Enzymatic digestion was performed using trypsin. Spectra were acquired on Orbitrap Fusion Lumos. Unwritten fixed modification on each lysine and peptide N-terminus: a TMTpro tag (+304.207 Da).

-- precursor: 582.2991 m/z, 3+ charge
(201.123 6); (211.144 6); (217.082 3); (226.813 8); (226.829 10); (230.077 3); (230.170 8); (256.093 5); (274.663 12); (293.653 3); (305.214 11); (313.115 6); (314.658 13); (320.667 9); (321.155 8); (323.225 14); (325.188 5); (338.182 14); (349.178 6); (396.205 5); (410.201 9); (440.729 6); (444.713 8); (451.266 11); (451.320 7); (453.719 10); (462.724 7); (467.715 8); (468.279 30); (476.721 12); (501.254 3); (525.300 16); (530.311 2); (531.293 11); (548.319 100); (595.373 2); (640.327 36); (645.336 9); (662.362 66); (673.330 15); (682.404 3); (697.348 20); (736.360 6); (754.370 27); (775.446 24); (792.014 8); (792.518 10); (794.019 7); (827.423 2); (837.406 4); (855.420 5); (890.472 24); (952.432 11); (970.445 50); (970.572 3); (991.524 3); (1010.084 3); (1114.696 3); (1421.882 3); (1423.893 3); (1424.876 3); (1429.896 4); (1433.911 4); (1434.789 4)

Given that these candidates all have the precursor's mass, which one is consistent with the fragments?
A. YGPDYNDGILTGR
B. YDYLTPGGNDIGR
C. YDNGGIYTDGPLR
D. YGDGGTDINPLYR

D (YGDGGTDINPLYR). The b and y ions that match come to 2 for A, 1 for B, 4 for C and 15 for D.

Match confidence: 99%
Peak assignments:
548.319 y4
662.362 y5
970.445 b7
640.327 b3
468.279 b1
754.370 b5
890.472 y7
775.446 y6
697.348 b4
525.300 b2
338.182 y2
274.663 y4++
952.432 b7-H2O
451.266 y3
531.293 y4-NH3
305.214 whole tag
645.336 y5-NH3
321.155 y2-NH3
736.360 b5-H2O
211.144 internal PL
325.188 internal INP
855.420 b6
837.406 b6-H2O
991.524 y8
217.082 internal TD
230.077 internal GDG
530.311 y4-H2O
827.423 a6